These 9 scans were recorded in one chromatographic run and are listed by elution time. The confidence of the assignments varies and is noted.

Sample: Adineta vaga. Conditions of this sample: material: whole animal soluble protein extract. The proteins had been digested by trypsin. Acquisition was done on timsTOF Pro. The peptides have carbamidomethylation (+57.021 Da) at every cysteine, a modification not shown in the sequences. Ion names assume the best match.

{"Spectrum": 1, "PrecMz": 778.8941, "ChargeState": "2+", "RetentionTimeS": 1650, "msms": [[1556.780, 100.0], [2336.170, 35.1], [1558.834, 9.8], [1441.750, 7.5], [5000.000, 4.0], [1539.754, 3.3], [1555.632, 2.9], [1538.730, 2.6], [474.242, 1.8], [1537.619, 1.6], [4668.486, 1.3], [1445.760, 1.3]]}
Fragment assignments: 1556.780 (parent), 1441.750 (y13), 474.242 (y4)
Possible peptides:
* DGRVEIIANDQGNR, tentative, 60%

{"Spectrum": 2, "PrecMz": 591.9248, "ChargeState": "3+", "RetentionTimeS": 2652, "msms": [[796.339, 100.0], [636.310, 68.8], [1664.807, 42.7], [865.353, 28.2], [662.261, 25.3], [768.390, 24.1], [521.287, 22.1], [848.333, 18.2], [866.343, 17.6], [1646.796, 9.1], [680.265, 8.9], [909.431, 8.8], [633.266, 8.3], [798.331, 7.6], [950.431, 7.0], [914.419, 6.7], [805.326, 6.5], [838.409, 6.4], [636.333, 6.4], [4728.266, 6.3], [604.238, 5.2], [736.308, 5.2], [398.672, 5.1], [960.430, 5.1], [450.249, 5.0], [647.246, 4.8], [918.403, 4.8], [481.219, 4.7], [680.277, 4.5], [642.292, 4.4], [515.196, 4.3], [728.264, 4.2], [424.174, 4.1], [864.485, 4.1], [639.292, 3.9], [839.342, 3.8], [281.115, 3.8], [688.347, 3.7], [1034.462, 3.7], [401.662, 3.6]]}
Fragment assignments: 796.339 (y6), 636.310 (y5), 865.353 (b7), 662.261 (b5-H2O), 521.287 (y4), 848.333 (b7-NH3), 680.265 (b5), 909.431 (y7), 398.672 (y6++), 960.430 (b8-H2O), 450.249 (y3), 515.196 (b4-H2O), 424.174 (b7-H2O++)
Possible peptides:
* EKDCFANICDAQFR, fairly confident, 90%
Molecular formula: C74H112N22O25S2
Bond coverage: 6 of 13

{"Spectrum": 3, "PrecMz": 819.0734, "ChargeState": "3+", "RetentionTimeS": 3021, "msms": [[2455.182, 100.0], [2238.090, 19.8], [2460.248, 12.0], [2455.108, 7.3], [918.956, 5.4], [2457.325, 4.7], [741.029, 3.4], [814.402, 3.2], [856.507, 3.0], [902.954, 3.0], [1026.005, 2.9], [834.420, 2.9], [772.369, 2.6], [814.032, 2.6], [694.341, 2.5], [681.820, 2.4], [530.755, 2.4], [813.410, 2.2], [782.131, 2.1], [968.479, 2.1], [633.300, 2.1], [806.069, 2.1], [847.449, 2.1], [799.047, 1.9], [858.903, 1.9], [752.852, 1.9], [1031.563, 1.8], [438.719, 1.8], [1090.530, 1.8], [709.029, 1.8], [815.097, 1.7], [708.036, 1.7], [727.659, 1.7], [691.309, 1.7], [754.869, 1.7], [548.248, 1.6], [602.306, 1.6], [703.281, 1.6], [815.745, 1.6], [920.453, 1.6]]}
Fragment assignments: 2455.182 (parent), 918.956 (y16++), 1026.005 (y18++), 834.420 (y7), 772.369 (y14++), 968.479 (y17++)
Possible peptides:
* AFWDVHRPAPGCINTTEQDIK, fairly confident, 85%
Molecular formula: C108H163N31O33S
Bond coverage: 5 of 20

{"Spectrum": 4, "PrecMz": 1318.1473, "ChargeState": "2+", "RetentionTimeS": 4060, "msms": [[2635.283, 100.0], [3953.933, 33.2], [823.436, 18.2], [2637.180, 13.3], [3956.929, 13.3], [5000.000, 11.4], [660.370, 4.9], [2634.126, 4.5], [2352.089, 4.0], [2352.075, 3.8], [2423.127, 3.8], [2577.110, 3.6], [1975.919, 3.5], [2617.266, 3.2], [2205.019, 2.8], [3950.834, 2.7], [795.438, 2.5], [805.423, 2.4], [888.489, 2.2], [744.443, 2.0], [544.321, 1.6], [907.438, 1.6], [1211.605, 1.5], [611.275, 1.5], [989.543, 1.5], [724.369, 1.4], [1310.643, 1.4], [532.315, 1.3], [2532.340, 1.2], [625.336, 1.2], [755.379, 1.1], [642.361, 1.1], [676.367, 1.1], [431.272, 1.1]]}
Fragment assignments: 2635.283 (parent), 823.436 (b7), 660.370 (b6), 2352.089 (y21), 2423.127 (y22), 1975.919 (y18), 2205.019 (y20), 795.438 (a7), 805.423 (b7-H2O), 888.489 (y9), 744.443 (y7), 544.321 (y5), 1211.605 (b10), 989.543 (y10), 532.315 (b5), 642.361 (b6-H2O), 431.272 (b4)
Possible peptides:
* VIAFTQYPQYSCSTTGSSLNAIAR, fairly confident, 90%
Molecular formula: C115H179N31O38S
Bond coverage: 11 of 23

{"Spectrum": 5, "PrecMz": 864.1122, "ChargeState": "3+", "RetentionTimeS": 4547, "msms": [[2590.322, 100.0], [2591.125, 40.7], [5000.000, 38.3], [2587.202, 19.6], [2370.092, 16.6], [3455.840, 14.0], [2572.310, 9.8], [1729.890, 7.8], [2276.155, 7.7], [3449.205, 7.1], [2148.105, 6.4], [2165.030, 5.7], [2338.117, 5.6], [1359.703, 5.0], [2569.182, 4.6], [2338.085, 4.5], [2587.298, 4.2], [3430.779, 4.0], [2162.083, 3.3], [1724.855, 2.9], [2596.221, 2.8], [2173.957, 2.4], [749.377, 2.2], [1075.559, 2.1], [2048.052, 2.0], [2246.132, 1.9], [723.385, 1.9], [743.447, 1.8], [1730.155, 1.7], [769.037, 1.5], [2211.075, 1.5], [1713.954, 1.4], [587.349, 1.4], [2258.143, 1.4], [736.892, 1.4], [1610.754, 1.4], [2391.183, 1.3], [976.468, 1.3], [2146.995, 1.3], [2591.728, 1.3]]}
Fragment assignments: 2590.322 (parent), 2276.155 (y20), 1359.703 (b13), 2048.052 (y18), 2246.132 (b21), 743.447 (y7), 587.349 (y5), 2258.143 (y20-H2O), 736.892 (b14++), 1610.754 (y14-NH3)
Possible peptides:
* TGGVLDAHLVMHQLTCNGVLEGIR, fairly confident, 90%
Molecular formula: C110H184N34O34S2
Bond coverage: 7 of 23

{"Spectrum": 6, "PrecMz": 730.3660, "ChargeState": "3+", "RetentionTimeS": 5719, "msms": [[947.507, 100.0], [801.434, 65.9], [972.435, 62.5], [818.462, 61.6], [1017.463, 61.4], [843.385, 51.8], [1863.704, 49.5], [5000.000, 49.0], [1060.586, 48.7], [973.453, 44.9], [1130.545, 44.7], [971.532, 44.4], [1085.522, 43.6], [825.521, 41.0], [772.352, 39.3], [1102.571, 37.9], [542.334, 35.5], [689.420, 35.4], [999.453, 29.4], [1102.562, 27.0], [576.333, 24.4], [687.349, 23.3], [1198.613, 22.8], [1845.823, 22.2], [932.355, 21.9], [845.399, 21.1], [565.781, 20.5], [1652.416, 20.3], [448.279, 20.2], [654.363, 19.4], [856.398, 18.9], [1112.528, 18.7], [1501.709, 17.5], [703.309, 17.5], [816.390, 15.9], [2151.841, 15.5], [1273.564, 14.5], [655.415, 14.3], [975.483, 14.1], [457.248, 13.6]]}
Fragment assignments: 801.434 (b6), 972.435 (y8), 843.385 (y7), 1085.522 (y9), 772.352 (y6), 654.363 (b5), 457.248 (y3)
Possible peptides:
* KLEPWFVGM(+15.99)LEADEAYFK, fairly confident, 90%
Molecular formula: C104H149N21O29S
Bond coverage: 7 of 17

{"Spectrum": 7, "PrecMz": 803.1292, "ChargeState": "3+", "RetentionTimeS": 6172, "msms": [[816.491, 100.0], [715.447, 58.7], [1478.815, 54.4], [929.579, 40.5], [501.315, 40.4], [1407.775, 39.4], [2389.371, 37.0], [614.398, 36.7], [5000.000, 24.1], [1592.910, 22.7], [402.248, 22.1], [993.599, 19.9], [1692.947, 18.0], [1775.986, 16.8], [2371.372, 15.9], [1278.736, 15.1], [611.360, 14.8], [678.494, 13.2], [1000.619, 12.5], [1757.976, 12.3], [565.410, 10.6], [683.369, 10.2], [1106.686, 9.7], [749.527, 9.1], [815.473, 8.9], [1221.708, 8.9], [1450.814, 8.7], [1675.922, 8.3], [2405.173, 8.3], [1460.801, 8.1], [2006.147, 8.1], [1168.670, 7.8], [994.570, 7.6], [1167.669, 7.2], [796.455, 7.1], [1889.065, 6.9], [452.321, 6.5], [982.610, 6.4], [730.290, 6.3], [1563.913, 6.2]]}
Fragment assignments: 816.491 (y7), 715.447 (y6), 1478.815 (b14), 929.579 (y8), 501.315 (y4), 1407.775 (b13), 614.398 (y5), 402.248 (y3), 993.599 (b9), 1692.947 (b16), 1775.986 (b17-H2O), 1278.736 (b12), 611.360 (b11++), 678.494 (b6), 1000.619 (y9), 565.410 (b5), 1106.686 (b10), 749.527 (b7), 1221.708 (b11), 1450.814 (a14), 1675.922 (b16-NH3), 1460.801 (b14-H2O), 2006.147 (b19), 1168.670 (y11-H2O), 994.570 (b19-H2O++), 796.455 (b15++), 1889.065 (b18-H2O), 452.321 (b4), 982.610 (y9-H2O)
Possible peptides:
* KPLLIIAEDIDGEALTTLVLNR, tentative, 50%
* KPLLIIAEDIDGEALTTLVINR, tentative, 50%

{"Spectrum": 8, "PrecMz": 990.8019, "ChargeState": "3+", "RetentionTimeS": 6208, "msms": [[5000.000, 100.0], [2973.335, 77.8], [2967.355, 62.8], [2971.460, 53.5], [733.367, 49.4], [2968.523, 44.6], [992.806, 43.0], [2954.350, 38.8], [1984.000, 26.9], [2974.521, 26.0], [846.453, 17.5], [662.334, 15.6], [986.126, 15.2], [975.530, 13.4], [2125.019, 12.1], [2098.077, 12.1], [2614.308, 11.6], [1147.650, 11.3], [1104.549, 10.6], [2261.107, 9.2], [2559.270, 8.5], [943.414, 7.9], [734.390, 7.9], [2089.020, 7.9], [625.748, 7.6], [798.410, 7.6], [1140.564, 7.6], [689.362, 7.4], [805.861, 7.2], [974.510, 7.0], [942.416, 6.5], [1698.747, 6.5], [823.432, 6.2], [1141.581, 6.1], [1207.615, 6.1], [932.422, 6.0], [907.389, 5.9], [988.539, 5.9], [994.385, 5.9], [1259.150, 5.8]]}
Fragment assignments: 733.367 (y6), 846.453 (y7), 662.334 (y5), 974.510 (y8), 994.385 (b8)
Possible peptides:
* MESMQQQMSWIEVQFLQIACDVLR, tentative, 60%

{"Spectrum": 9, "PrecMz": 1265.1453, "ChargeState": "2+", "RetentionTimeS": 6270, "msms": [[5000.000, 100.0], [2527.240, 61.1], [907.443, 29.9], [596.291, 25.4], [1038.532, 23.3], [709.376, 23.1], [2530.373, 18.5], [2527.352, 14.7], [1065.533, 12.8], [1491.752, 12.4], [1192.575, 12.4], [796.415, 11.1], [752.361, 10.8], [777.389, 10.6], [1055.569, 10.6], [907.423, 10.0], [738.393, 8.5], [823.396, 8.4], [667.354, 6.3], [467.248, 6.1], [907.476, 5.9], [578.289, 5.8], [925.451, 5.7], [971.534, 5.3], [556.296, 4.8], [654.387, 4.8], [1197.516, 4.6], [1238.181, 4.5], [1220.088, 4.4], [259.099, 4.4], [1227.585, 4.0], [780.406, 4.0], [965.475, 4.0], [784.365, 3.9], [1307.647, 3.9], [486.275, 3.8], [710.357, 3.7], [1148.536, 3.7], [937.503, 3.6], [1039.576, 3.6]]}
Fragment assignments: 907.443 (b8-H2O), 596.291 (b5), 1038.532 (b9), 709.376 (b6), 1065.533 (y9), 1491.752 (y13), 796.415 (b7), 752.361 (y6), 823.396 (y7), 467.248 (b4), 578.289 (b5-H2O), 925.451 (b8)
Possible peptides:
* (-17.03)-QLLEELSELPVMVELASDFLDR, fairly confident, 90%
Molecular formula: C113H181N25O38S
Bond coverage: 9 of 21